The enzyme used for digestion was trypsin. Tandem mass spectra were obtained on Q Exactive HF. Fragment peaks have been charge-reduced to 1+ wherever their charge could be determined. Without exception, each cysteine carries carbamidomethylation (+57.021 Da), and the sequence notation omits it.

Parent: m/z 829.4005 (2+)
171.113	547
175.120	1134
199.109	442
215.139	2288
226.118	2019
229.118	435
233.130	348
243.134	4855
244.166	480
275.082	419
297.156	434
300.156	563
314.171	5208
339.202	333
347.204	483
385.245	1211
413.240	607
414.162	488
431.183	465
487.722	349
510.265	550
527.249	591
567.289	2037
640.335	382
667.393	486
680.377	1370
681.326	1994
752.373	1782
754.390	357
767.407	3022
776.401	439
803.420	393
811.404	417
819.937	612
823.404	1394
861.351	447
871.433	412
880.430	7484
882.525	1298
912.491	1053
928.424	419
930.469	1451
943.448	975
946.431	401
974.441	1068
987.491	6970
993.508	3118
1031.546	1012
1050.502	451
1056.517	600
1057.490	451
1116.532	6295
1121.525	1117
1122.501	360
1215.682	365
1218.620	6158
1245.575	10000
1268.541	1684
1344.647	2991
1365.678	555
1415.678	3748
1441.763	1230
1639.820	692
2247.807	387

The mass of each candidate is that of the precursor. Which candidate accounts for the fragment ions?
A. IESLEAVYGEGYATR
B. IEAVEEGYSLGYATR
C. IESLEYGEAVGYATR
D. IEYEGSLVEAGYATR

Answer: B
b and y ion matches: 6 for A, 15 for B, 6 for C and 6 for D.

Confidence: 90%
Fragment assignments:
175.120 y1
347.204 y3
510.265 y4
567.289 y5
680.377 y6
767.407 y7
930.469 y8
987.491 y9
1116.532 y10
1245.575 y11
1344.647 y12
1415.678 y13
243.134 b2
314.171 b3
413.240 b4
215.139 a2
385.245 a4
171.113 internal AV
229.118 internal VE
300.156 internal EAV